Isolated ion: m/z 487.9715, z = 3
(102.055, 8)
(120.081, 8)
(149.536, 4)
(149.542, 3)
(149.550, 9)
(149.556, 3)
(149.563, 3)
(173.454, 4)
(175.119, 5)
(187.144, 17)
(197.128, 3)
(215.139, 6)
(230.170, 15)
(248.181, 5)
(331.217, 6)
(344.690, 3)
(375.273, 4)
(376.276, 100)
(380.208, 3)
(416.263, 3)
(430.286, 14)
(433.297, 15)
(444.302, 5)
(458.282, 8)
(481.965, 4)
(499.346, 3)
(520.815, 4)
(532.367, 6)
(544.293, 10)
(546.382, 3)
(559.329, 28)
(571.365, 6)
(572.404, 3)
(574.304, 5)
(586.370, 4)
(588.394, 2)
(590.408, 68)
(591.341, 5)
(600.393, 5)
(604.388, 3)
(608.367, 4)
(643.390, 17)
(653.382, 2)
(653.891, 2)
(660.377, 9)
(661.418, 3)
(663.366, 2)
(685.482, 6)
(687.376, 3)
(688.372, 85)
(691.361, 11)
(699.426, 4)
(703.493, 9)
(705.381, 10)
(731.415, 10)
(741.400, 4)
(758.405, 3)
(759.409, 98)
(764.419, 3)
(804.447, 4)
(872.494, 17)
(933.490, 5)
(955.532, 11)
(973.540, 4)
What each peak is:
102.06,immonium E
187.14,internal LT-CO
197.13,internal LT-H2O
215.14,internal LT
230.17,tag ion
331.22,b1
376.28,y1
430.29,b2
481.97,parent-H2O^3
559.33,b3
572.40,y3-H2O
590.41,y3
660.38,a4
685.48,y4-H2O
688.37,b4
703.49,y4
731.42,a5
741.40,b5-H2O
759.41,b5
872.49,b6
955.53,b7-H2O
973.54,b7
Assignment: (tmt)-TVEEALTIK(tmt)
Conf.: almost certain, 99%
Formula: C60[13C]8H118N12[15N]2O20; Theoretical neutral mass: 1460.8856 Da; Precursor error: +4.8 ppm; Matched intensity: 71%; Protein match: Iron-sulfur cluster assembly enzyme ISCU (ISCU, Q9H1K1); Location: 113-121; Order not fixed by the main ion series: none
Probable second peptide in the scan: (tmt)-ANEFLEVGK(tmt) (3+, m/z 488.95): y2 433.30, y3 532.37, b3 544.29, b4 691.36, b5 804.45, b6 933.49

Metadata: The material is from Homo sapiens. Experimental condition: material: sperm from semen; clinical group: normal. Proteins were digested with trypsin. These are HCD spectra acquired on Orbitrap Fusion.